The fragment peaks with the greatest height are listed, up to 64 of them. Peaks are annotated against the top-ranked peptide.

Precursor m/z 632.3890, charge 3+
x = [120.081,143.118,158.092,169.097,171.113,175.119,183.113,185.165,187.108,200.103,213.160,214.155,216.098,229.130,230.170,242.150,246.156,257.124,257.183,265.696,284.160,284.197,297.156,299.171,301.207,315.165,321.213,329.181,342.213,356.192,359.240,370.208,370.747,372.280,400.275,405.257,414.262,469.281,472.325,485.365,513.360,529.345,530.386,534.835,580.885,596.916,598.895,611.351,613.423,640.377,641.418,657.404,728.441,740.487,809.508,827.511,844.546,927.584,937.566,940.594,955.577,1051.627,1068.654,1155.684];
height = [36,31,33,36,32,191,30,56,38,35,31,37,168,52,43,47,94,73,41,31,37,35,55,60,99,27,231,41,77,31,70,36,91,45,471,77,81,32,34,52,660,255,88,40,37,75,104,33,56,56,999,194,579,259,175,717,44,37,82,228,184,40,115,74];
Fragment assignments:
175.119 y1
246.156 y2
359.240 y3
472.325 y4
529.345 y5
657.404 y6
728.441 y7
414.262 y8++
940.594 y9
534.835 y10++
1155.684 y11
301.207 b1
400.275 b2
513.360 b3
641.418 b4
740.487 b5
827.511 b6
955.577 b7
1068.654 b8
158.092 y1-NH3
229.130 y2-NH3
342.213 y3-NH3
640.377 y6-NH3
809.508 b6-H2O
937.566 b7-H2O
1051.627 b8-NH3
372.280 a2
485.365 a3
613.423 a4
927.584 a7
143.118 int(VA-CO)
169.097 int(VS-H2O)
171.113 int(VA)
185.165 int(VI-CO)
187.108 int(VS)
200.103 int(AQ)
213.160 int(VI)
214.155 int(IQ-CO)
216.098 int(SQ)
242.150 int(IQ)
257.124 int(AQG)
284.197 int(IVA)
297.156 int(QVS-H2O)
299.171 int(VAQ)
315.165 int(QVS)
329.181 int(SQI)
356.192 int(VAQG)
370.208 int(AQGL)
230.170 whole tag
Proposed peptides:
1. [TMT6plex]-AVIQVSQIVAQGLIAR (0.99)
Modified residues: a TMT 6/10/11-plex tag on the N-terminus | Molecular formula: C82[13C]4H152N23[15N]O23 | Bonds covered: 15 of 15 | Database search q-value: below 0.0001 | Measured neutral mass: 1894.145 Da

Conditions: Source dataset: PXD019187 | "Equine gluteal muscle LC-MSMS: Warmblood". The origin of the sample is Equus caballus. Snap-frozen gluteal muscle in RIPA buffer; FASP trypsin digest; C18 desalting; TMT10 labelling, pooled; OFFGEL fractionation into 12 fractions; EASY-nLC 1200 C18 nano-LC; Q Exactive HF-X, top 20 HCD. Recorded for this sample: strain: Warmblood; material: gluteus medius muscle; mixed groups: myofibrillar myopathy and control horses in one TMT10 set; extract: RIPA buffer protein extract, tryptic peptides. Protein cleavage by trypsin.